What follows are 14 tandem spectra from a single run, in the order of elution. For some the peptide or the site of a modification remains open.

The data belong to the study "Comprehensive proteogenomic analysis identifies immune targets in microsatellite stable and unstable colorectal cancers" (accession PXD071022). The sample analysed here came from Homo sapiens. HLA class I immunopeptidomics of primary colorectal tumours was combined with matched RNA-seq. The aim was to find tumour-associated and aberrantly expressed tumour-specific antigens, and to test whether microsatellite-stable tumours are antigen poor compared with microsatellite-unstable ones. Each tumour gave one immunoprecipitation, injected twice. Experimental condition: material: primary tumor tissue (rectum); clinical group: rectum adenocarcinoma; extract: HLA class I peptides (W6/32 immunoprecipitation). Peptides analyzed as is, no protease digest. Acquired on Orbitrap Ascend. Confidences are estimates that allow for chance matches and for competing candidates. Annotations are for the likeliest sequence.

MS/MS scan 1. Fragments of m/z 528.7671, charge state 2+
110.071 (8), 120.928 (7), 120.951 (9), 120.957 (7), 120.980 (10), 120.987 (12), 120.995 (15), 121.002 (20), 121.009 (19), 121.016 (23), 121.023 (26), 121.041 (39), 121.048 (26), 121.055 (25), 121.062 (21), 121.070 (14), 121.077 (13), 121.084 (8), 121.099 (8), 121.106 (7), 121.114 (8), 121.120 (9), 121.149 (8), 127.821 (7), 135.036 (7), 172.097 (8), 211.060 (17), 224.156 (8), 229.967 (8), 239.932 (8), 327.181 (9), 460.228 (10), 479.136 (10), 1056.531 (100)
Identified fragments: none
Candidate: unassigned

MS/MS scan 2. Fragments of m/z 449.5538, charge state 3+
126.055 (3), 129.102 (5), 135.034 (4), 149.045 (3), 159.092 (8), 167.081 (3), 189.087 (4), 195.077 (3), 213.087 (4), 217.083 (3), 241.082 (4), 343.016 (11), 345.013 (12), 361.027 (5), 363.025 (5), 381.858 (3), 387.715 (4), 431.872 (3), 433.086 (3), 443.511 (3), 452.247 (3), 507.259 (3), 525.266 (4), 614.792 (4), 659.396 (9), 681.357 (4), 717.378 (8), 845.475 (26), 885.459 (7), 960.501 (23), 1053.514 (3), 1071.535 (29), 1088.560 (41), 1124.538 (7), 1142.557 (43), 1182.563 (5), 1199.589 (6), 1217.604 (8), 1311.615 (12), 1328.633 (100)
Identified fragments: 159.092 (imm W), 241.082 (b(2)-H2O), 507.259 (b(8)++), 717.378 (y(5)), 845.475 (y(6)), 960.501 (y(7)), 1071.535 (y(8)-NH3), 1088.560 (y(8)), 1124.538 (b(9)-H2O), 1142.557 (b(9)), 1199.589 (y(9)-H2O), 1217.604 (y(9))
Candidate: EEQDKARREW
Confidence: 99%
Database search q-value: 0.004

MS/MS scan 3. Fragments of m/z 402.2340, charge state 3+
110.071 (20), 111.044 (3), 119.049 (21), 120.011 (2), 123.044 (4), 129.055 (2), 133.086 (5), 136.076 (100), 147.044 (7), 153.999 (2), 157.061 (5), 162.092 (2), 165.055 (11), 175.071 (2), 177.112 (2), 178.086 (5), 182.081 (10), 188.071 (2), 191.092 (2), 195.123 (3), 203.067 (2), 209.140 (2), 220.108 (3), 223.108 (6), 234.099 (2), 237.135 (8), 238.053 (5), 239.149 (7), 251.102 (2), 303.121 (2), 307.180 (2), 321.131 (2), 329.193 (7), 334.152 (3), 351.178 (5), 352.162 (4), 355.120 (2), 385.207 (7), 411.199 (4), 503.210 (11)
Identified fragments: none
Candidate: not identified

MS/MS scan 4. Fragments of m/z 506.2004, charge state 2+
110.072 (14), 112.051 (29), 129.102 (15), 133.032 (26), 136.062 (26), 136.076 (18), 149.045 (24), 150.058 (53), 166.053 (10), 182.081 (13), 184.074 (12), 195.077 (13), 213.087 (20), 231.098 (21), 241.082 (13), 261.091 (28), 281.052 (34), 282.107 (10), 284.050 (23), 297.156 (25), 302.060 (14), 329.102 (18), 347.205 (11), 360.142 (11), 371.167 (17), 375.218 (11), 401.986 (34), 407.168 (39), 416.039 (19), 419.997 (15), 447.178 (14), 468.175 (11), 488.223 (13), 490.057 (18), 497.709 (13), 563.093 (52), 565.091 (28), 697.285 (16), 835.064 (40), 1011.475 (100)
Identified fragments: none
Candidate: no reliable match

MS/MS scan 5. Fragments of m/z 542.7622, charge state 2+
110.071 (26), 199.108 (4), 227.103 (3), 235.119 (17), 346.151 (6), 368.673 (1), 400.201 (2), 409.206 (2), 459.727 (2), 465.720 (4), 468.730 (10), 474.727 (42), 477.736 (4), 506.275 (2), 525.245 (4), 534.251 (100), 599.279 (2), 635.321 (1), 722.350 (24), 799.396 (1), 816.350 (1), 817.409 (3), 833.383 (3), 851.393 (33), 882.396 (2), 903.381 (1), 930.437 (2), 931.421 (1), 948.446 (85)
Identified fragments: none
Candidate: unidentified
Several fragments fit a peptide of similar m/z: HPESERISM (2+, m/z 543.26): 235.119 (b(2)), 506.275 (y(4)), 635.321 (y(5)), 722.350 (y(6)), 851.393 (y(7)), 948.446 (y(8))

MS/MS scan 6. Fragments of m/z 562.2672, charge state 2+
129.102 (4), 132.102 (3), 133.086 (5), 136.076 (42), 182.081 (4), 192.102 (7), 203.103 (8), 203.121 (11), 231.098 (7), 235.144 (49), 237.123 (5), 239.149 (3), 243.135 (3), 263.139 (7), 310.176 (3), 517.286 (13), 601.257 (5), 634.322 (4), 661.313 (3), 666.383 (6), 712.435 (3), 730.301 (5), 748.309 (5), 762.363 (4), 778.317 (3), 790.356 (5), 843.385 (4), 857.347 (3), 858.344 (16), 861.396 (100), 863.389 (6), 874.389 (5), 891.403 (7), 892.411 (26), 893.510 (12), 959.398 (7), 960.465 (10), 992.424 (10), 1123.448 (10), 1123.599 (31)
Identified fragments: 132.102 (y(1)), 136.076 (imm Y), 235.144 (a(2)), 243.135 (y(2)-H2O), 263.139 (b(2)), 661.313 (y(5)), 790.356 (y(6)), 843.385 (y(7)-H2O), 861.396 (y(7)), 863.389 (b(7)), 960.465 (y(8)), 992.424 (b(8))
Candidate: YVAEREDEL
Confidence: 98%
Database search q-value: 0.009
From protein: Cytoplasmic protein NCK2 (NCK2, O43639)
Organism: Homo sapiens

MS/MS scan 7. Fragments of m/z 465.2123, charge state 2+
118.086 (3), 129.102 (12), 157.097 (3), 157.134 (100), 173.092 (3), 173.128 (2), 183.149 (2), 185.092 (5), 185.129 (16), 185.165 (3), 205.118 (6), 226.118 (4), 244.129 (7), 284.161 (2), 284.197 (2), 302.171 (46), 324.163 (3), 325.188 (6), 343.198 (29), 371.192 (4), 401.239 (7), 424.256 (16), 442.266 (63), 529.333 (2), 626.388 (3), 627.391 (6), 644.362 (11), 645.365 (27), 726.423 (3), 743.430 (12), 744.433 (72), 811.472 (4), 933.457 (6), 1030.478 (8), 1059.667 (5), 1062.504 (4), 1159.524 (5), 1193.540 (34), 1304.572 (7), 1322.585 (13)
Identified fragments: none
Candidate: no confident match
Several fragments fit a peptide of similar m/z: AIVDKVPSV (2+, m/z 464.28): 118.086 (y(1)), 185.129 (b(2)), 205.118 (y(2)), 284.197 (b(3)), 302.171 (y(3)), 401.239 (y(4)), 529.333 (y(5)), 626.388 (b(6)), 644.362 (y(6)), 743.430 (y(7))

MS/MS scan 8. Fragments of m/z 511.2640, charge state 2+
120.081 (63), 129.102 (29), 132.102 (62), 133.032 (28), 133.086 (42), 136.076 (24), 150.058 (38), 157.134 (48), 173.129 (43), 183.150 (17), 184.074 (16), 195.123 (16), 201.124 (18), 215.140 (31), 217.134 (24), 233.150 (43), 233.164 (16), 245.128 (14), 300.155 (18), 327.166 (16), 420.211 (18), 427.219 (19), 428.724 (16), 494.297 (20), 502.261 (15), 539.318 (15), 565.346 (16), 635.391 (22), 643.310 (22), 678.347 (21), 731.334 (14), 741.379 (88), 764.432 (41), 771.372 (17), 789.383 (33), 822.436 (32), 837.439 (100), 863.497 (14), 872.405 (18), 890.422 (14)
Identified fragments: none
Candidate: not identified

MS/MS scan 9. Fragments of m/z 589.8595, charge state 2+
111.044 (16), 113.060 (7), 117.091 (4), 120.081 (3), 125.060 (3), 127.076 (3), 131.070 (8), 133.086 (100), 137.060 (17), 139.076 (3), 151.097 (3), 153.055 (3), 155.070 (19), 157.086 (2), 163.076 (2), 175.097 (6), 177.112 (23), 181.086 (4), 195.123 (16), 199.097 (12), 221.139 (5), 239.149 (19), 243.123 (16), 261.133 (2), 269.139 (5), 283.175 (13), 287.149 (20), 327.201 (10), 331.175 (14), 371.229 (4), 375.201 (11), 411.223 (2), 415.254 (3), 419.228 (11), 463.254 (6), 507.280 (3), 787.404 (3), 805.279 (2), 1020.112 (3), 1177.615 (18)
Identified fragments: none
Candidate: unidentified

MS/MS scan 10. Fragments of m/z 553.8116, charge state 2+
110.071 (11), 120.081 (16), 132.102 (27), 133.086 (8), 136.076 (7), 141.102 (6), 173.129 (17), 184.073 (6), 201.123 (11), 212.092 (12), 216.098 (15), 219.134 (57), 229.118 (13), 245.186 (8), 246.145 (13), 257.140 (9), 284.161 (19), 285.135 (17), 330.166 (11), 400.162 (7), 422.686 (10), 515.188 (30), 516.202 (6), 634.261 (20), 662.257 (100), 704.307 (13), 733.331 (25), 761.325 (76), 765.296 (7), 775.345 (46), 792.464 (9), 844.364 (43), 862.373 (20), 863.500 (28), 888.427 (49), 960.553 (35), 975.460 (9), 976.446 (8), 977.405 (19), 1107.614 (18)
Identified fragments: none
Candidate: unknown
Several fragments fit a peptide of similar m/z: HFDDFVTNL (2+, m/z 554.26): 132.102 (y(1)), 246.145 (y(2)), 285.135 (b(2)), 400.162 (b(3)), 515.188 (b(4)), 662.257 (b(5)), 761.325 (b(6)), 862.373 (b(7))

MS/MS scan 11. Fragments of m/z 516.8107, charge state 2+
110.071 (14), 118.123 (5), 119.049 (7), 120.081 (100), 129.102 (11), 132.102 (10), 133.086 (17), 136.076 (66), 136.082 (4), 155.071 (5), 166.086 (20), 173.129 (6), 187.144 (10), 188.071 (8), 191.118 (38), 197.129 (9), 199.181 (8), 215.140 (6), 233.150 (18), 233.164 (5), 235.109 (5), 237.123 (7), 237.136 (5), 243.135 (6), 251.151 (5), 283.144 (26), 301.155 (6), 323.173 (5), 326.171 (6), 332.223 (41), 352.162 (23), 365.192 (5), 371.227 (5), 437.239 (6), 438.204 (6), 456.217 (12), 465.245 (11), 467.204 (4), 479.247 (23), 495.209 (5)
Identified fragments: none
Candidate: no reliable match

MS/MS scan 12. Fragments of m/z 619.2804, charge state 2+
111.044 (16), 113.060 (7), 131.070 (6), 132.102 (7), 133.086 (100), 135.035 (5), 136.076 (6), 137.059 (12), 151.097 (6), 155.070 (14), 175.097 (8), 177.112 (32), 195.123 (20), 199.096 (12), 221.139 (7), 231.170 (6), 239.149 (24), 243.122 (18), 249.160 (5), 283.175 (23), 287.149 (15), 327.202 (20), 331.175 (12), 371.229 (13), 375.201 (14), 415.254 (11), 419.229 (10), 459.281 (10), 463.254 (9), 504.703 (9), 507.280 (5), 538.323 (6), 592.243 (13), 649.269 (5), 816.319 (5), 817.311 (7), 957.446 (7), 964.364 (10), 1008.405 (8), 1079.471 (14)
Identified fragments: none
Candidate: unknown

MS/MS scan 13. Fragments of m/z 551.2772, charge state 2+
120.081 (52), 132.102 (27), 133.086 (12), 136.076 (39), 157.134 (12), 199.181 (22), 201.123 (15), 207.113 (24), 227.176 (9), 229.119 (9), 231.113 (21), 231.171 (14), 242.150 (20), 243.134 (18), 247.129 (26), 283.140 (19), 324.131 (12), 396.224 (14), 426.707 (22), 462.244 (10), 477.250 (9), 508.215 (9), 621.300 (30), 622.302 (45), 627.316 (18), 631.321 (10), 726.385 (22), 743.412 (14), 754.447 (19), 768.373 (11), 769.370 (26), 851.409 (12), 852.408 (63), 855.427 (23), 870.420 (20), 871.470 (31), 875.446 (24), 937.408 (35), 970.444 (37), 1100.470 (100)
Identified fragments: 120.081 (imm F), 132.102 (y(1)), 229.119 (y(2)-H2O), 247.129 (y(2)), 627.316 (b(6)), 726.385 (b(7)), 855.427 (b(8)), 970.444 (b(9))
Candidate: FPIGPDVEDL
Confidence: 85%
Lower-ranked matches: none of these (15%)
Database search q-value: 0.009
From protein: Deubiquitinating protein VCPIP1 (VCPIP1, Q96JH7)
Organism: Homo sapiens
Probable co-eluting peptide: HADPSIFTVL (2+, m/z 550.29): 231.171 (y(2)), 324.131 (b(3)), 508.215 (b(5)), 621.300 (b(6)), 768.373 (b(7))

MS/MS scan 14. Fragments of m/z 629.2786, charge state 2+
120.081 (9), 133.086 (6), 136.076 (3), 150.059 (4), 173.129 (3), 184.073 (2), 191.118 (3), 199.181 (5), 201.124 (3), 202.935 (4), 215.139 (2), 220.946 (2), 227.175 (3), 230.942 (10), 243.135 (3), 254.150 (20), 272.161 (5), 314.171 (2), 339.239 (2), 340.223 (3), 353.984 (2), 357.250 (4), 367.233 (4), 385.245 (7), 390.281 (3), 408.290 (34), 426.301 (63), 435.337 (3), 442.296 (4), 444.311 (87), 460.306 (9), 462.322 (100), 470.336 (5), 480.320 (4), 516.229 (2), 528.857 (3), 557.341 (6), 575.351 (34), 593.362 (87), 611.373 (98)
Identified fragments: none
Candidate: no reliable match